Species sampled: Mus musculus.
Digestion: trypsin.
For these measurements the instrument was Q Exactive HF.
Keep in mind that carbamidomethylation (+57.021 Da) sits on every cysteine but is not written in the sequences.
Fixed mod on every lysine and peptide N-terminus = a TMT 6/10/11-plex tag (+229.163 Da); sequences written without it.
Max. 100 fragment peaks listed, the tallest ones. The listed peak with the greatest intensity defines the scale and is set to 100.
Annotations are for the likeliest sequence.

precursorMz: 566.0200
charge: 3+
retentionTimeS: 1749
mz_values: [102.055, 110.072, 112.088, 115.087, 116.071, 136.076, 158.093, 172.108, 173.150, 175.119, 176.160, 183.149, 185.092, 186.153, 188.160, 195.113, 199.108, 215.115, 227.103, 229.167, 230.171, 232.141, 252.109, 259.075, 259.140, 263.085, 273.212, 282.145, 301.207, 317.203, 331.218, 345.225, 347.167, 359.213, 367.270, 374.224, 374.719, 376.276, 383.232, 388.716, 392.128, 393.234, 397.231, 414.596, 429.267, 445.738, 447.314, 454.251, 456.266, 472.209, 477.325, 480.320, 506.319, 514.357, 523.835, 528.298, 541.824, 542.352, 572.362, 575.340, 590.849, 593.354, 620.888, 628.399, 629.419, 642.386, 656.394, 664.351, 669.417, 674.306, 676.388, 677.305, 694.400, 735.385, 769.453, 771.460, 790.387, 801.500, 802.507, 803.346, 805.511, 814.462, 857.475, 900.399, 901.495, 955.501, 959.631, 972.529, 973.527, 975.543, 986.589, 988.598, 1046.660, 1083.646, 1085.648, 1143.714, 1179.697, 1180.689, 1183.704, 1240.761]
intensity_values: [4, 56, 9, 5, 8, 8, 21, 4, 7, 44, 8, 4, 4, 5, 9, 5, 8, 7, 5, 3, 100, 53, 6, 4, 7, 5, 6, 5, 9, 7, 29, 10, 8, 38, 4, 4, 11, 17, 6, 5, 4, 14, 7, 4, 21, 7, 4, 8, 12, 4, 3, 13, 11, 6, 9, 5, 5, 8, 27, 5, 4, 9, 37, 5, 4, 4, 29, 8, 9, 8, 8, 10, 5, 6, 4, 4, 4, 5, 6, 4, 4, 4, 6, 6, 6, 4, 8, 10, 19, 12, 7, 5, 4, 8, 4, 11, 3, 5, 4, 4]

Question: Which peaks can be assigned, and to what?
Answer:
376.276: y(1) +K
367.270: y(2)²⁺ +K
959.631: y(4) +PE
480.320: y(4)²⁺
1046.660: y(5) +S
523.835: y(5)²⁺
1143.714: y(6) +P
572.362: y(6)²⁺
1240.761: y(7) +P
620.888: y(7)²⁺
669.417: y(8)²⁺ +P
359.213: b(1) +E
456.266: b(2) +P
331.218: a(1)
282.145: int. PPS
102.055: immonium E
230.171: intact tag

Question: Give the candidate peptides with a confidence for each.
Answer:
1) EPPPSPEKK, probability 0.90

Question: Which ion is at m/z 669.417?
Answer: m/z 669.417 is identified as y(8)²⁺, representing the last 8 residues (PPPSPEKK), charge 2+.

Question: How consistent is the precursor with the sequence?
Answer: The expected m/z is 566.0131, making the error +12.1 ppm.